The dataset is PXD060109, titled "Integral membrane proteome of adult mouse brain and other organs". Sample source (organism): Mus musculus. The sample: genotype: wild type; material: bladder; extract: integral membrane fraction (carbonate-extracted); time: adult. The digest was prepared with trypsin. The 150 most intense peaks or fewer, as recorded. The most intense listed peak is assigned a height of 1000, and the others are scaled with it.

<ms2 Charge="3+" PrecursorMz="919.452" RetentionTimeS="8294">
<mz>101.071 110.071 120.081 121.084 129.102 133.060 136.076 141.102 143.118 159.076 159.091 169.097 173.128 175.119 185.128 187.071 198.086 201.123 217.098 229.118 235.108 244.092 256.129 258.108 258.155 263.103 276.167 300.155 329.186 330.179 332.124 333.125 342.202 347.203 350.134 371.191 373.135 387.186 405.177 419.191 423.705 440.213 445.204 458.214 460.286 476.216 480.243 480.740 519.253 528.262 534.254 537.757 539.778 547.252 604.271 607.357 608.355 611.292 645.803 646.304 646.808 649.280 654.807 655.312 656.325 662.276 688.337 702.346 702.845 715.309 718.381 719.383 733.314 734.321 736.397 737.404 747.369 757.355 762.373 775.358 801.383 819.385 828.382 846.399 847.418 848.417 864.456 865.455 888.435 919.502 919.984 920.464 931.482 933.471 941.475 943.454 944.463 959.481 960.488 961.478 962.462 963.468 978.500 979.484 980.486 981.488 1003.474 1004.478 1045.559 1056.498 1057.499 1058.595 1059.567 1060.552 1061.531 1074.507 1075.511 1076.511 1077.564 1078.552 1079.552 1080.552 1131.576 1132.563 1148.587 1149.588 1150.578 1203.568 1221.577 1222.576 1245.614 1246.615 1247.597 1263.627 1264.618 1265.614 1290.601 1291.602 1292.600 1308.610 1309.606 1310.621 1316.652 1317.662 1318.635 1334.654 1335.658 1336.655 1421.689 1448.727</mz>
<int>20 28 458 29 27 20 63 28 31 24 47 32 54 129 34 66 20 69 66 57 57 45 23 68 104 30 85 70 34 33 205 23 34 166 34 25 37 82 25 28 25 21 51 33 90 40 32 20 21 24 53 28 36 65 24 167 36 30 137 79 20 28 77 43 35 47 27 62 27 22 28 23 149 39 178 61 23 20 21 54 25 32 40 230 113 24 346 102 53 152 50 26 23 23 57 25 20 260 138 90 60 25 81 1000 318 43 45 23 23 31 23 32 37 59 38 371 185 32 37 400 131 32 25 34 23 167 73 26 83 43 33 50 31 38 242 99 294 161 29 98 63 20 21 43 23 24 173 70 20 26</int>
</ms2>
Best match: APSYGAGELLDFSLADAVN[+0.9840]QEFLATR
Probability correct: 98%
Elemental formula: C123H186N30O42 | Calculated mass: 2755.3341 Da | Matched intensity: 79% | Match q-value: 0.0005 | Protein's organism: Mus musculus
Peaks accounted for: 101.071 (Q immonium), 120.081 (F immonium), 121.084 (F immonium isotope), 136.076 (Y immonium), 141.102 (a2+), 159.076 (int. GE-CO), 169.097 (b2+), 173.128 (int. SL-CO), 175.119 (y1+), 185.128 (int. LA), 187.071 (int. GE), 201.123 (int. SL), 217.098 (int. FS-H2O), 229.118 (int. LD), 235.108 (int. FS), 244.092 (int. N[+0.9840]Q), 256.129 (b3+), 258.108 (int. QE), 258.155 (y2-H2O+), 263.103 (int. DF), 276.167 (y2+), 300.155 (int. GEL), 330.179 (y3-NH3+), 332.124 (int. DFS-H2O), 333.125 (int. DFS-H2O isotope), 342.202 (int. LLD), 347.203 (y3+), 350.134 (int. DFS), 371.191 (int. AGEL), 373.135 (int. N[+0.9840]QE), 387.186 (int. SLAD), 405.177 (int. QEF), 419.191 (b4+), 460.286 (y4+), 476.216 (b5+), 519.253 (a6+), 539.778 (y9++), 547.252 (b6+), 604.271 (b7+), 607.357 (y5+), 608.355 (y5+ isotope), 715.309 (b8-H2O+), 718.381 (y6-H2O+), 719.383 (y6-H2O+ isotope), 733.314 (b8+), 734.321 (b8+ isotope), 736.397 (y6+), 737.404 (y6+ isotope), 828.382 (b9-H2O+), 846.399 (b9+), 864.456 (y7+), 865.455 (y7+ isotope), 931.482 (a10+), 941.475 (b10-H2O+), 959.481 (b10+), 960.488 (b10+ isotope), 961.478 (y8-H2O+), 962.462 (y8-NH3+), 963.468 (y8-NH3+ isotope), 979.484 (y8+), 980.486 (y8+ isotope), 981.488 (y8+ 2nd isotope), 1056.498 (b11-H2O+), 1057.499 (b11-H2O+ isotope), 1061.531 (y9-NH3+), 1074.507 (b11+), 1075.511 (b11+ isotope), 1076.511 (b11+ 2nd isotope), 1078.552 (y9+), 1079.552 (y9+ isotope), 1080.552 (y9+ 2nd isotope), 1131.576 (y10-H2O+), 1132.563 (y10-NH3+), 1149.588 (y10+), 1203.568 (b12-H2O+), 1221.577 (b12+), 1222.576 (b12+ isotope), 1246.615 (y11-H2O+), 1247.597 (y11-NH3+), 1264.618 (y11+), 1265.614 (y11+ isotope), 1290.601 (b13-H2O+), 1291.602 (b13-H2O+ isotope), 1292.600 (b13-H2O+ 2nd isotope), 1308.610 (b13+), 1309.606 (b13+ isotope), 1310.621 (b13+ 2nd isotope), 1318.635 (y12-NH3+), 1334.654 (y25-NH3++), 1335.658 (y12+), 1336.655 (y12+ isotope), 1421.689 (b14+), 1448.727 (y13+)